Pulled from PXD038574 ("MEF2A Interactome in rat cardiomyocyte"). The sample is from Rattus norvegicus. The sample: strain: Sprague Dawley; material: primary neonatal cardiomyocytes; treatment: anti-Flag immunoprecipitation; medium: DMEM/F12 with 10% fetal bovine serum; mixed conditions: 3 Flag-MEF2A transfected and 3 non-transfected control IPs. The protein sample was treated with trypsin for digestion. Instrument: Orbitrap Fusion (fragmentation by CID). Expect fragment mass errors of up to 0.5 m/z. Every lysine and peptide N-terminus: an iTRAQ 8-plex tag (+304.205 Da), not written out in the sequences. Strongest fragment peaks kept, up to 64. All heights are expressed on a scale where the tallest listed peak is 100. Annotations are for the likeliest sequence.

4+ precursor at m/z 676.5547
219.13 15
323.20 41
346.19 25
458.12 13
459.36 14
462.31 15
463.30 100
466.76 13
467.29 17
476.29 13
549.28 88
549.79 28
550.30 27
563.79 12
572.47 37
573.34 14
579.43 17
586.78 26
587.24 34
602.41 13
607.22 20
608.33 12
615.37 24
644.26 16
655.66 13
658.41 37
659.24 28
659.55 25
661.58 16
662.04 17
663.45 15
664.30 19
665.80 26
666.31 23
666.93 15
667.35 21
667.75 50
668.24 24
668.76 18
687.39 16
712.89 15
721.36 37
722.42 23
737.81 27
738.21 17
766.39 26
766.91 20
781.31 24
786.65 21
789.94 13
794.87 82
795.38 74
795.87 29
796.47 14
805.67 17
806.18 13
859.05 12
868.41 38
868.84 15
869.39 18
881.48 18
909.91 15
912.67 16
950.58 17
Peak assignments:
m/z 346.19: y4
m/z 550.30: y6
m/z 607.22: y7
m/z 664.30: y8
m/z 721.36: y9
m/z 868.41: y10
m/z 463.30: y11++
m/z 563.79: y14++
m/z 665.80: y16++
m/z 737.81: y18++
m/z 794.87: y20++
m/z 476.29: b3
m/z 881.48: b8
m/z 766.39: y19++ or a7
m/z 722.42: y9 iso1
Shortlist: {"GGGFGGGSSFGGGSGFSGGGFGGGGFGGGR": "90%"}
Mods: only the fixed ones
Precursor mass error: -9.9 ppm
Protein: Keratin, type II cytoskeletal 2 epidermal (KRT2, P35908)
Residues: 93-122
Precursor neutral mass: 2702.190 Da